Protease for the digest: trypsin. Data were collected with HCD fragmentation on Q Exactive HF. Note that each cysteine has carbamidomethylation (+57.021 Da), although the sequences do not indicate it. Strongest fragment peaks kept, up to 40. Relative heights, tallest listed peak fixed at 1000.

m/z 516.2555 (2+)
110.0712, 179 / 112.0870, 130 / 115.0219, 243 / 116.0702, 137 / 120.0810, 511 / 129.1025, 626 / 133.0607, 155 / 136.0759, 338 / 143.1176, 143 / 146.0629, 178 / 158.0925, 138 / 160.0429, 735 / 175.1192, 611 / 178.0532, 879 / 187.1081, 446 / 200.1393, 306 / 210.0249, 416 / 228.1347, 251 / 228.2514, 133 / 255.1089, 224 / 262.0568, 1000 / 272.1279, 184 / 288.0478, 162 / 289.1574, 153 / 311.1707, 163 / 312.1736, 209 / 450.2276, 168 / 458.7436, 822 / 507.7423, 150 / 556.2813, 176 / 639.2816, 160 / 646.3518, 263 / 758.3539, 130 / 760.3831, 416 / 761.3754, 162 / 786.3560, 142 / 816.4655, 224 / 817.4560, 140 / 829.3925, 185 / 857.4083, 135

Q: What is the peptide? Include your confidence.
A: DRGFYFAR
Confidence in the match: 0.99
Next best: none close

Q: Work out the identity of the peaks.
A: 112.0870 immonium R-NH3, 120.0810 immonium F, 136.0759 immonium Y, 158.0925 y1-NH3, 175.1192 y1, 255.1089 b2-NH3, 450.2276 y7-NH3^2, 458.7436 y7^2, 507.7423 parent-NH3^2, 556.2813 y4, 639.2816 b5, 760.3831 y6, 786.3560 b6, 857.4083 b7

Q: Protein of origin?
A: Collagen alpha-5(IV) chain (LOC112465751, A0A6J1R8H7, Temnothorax curvispinosus), residues 1542 to 1549; the same sequence is also encoded elsewhere (other genes: 1).